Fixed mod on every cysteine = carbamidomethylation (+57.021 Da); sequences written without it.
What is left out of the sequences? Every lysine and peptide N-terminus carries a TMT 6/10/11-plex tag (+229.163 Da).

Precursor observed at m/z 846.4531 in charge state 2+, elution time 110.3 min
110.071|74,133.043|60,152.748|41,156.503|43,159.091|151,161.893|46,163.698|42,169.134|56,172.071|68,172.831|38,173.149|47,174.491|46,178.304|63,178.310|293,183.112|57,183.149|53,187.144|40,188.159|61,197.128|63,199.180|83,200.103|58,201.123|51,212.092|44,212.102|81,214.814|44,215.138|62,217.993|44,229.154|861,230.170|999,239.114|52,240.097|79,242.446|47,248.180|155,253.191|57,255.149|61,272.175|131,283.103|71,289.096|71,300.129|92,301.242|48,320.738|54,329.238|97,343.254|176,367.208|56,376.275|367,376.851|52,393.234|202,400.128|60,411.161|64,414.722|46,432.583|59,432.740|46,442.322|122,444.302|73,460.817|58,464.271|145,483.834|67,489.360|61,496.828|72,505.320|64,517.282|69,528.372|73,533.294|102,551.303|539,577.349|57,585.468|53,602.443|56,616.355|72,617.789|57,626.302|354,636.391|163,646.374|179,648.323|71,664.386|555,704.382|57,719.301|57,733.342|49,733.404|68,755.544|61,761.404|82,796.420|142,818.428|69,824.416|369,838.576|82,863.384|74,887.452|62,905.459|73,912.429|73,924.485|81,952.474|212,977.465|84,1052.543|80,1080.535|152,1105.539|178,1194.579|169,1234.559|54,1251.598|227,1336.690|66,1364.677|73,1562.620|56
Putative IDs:
1. YASICQQNGIVPI, probability 0.50
2. YASICQQNGLVPI, probability 0.50
Mass alone cannot separate the I and L versions.
Fragment assignments under the best match: 133.04 C(cam) immonium | 229.15 y2 | 230.17 intact tag | 300.13 QNG internal | 393.23 b1 | 464.27 b2 | 533.29 b3-H2O | 551.30 b3 | 636.39 a4 | 646.37 b4-H2O | 664.39 b4 | 796.42 a5 | 824.42 b5 | 924.49 a6 | 952.47 b6 | 1052.54 a7 | 1080.54 b7 | 1194.58 b8 | 1251.60 b9 | 1336.69 a10 | 1364.68 b10

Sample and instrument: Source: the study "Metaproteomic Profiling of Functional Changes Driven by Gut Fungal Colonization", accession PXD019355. Sample from Mus musculus. Recorded for this sample: material: jejunal tissue. Proteolysis was carried out with trypsin. Fragmentation by HCD; spectra measured on Orbitrap Fusion Lumos.